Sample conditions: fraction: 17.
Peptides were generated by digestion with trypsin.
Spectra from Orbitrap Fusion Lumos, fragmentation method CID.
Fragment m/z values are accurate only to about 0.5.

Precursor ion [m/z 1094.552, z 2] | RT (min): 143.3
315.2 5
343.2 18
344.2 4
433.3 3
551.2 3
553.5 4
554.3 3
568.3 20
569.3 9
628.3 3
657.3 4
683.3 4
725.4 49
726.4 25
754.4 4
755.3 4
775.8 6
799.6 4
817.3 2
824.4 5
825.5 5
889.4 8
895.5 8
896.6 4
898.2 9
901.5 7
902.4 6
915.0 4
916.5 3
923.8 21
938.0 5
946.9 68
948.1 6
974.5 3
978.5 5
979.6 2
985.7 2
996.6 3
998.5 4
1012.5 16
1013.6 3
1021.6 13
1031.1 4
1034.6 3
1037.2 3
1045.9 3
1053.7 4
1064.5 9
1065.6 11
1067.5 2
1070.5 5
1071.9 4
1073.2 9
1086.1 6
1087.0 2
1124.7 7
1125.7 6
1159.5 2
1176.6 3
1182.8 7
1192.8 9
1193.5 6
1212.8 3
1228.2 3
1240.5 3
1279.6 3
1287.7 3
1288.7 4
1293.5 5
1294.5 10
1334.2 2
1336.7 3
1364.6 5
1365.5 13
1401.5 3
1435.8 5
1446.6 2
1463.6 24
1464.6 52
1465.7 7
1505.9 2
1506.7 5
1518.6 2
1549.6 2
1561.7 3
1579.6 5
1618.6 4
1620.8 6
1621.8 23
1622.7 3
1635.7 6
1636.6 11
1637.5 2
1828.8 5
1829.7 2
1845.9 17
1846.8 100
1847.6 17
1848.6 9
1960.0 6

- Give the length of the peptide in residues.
  17 residues.

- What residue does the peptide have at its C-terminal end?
  That is phenylalanine (F).

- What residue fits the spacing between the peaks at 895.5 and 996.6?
  The distance between the peaks is 101.1, which fits the residue mass of threonine (T), 101.0.

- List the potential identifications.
  [+229.1629]-LPIGDVATQYFADRDMF
Conf.: confident, 99%

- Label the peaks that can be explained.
  315.2 → a1
343.2 → b1
551.2 → y4-NH3
553.5 → b3
568.3 → y4
569.3 → y4 isotope
683.3 → y5
725.4 → b5
726.4 → b5 isotope
754.4 → y6
824.4 → b6
895.5 → b7
896.6 → b7 isotope
901.5 → y7
923.8 → y16^2
946.9 → b15^2
996.6 → b8
1064.5 → y8
1124.7 → b9
1125.7 → b9 isotope
1287.7 → b10
1293.5 → y10
1364.6 → y11
1446.6 → y12-NH3
1463.6 → y12
1505.9 → b12
1561.7 → y13-NH3
1620.8 → b13
1635.7 → y14
1828.8 → y16-NH3
1829.7 → y16-NH3 isotope
1845.9 → y16

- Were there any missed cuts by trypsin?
  1 left uncut: after R14.

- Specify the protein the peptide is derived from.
  T-complex protein 1 subunit eta (CCT7, Q99832), residues 293 to 309.